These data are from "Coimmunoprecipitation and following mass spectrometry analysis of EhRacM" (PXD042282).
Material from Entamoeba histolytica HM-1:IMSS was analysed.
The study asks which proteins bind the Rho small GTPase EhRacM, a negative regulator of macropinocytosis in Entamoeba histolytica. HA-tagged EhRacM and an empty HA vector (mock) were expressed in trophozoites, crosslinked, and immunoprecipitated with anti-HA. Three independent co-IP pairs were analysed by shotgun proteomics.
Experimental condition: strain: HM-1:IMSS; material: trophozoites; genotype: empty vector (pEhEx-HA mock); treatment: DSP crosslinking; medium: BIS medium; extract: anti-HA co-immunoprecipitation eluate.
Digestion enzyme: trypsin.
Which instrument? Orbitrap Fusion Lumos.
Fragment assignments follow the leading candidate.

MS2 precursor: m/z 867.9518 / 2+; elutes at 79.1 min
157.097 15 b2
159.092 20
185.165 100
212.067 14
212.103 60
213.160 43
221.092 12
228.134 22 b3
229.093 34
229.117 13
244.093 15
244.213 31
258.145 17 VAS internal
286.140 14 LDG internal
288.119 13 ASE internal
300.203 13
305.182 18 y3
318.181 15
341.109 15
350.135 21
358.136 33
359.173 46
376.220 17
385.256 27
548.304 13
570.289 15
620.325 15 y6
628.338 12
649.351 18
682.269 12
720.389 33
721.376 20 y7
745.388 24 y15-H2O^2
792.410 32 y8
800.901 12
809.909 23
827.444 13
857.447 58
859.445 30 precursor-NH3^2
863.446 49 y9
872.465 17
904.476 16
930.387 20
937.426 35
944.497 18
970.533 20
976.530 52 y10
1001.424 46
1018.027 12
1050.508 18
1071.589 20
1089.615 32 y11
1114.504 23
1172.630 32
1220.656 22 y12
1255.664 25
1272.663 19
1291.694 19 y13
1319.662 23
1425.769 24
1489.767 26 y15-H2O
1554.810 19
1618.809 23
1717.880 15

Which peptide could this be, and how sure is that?
  GVASEAMILAATSLDGTK (prob. 99%)
Probable second peptide in the scan: VINNEFGIVEGLM(ox)TTIHATTATQK (3+, m/z 868.78): b2 213.16, y3 376.22, y5 548.30, b5 570.29, y6 649.35, y7 720.39, y8 857.45, y9 970.53, y11 1172.63, y12 1319.66, y15 1618.81, y16 1717.88